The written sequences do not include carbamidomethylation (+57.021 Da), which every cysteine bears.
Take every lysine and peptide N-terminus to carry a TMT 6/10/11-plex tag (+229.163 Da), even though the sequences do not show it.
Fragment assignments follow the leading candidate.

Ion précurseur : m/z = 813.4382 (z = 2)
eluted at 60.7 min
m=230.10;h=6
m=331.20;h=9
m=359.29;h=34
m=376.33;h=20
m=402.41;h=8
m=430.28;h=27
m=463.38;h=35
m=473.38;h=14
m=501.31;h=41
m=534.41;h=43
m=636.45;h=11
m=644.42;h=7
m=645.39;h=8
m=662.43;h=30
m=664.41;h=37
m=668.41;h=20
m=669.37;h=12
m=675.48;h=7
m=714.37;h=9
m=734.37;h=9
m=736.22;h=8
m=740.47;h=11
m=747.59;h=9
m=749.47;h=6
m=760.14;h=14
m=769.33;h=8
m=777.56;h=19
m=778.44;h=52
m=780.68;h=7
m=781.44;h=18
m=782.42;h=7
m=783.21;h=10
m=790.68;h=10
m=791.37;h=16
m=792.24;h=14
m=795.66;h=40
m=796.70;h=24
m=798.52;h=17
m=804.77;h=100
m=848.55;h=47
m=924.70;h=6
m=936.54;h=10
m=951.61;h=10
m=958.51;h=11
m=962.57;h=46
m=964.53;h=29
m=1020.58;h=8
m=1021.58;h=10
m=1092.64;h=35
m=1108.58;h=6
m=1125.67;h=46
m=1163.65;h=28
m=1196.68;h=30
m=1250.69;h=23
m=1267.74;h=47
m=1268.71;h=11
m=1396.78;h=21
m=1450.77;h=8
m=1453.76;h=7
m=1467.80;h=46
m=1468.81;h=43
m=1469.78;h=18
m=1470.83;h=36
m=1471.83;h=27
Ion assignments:
a1	331.20
b1	359.29
y1	376.33
a2	402.41
b2	430.28
y2	463.38
a3	473.38
b3	501.31
y3	534.41
a4	636.45
y4-H2O	644.42
y4-NH3	645.39
y4	662.43
b4	664.41
b5	778.44
precursor-H2O 2+	804.77
y5	848.55
a6	936.54
y6	962.57
b6	964.53
b7	1092.64
y7-NH3	1108.58
y7	1125.67
b8	1163.65
y8	1196.68
b9	1250.69
y9	1267.74
y9 iso1	1268.71
Putative peptide: EAAYNWQASK - 99%
Modified residues: only the fixed ones
Molecular formula: C68[13C]8H114N16[15N]2O21
Monoisotopic mass: 1624.8615 Da
Error: +0.2 ppm
Cleavages seen: 9 of 9
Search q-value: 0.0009
Protein: BTB/POZ domain-containing protein 2 (BTBD2, Q9BX70)
Protein positions: 91-100
Precursor neutral mass: 1624.862 Da
Order taken from the database: none

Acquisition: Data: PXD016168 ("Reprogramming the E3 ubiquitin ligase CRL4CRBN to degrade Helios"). This one is from Homo sapiens. Peptides were produced with trypsin as the protease. Instrument: Orbitrap Fusion Lumos (fragmentation by CID). Expect fragment mass errors of up to 0.5 m/z.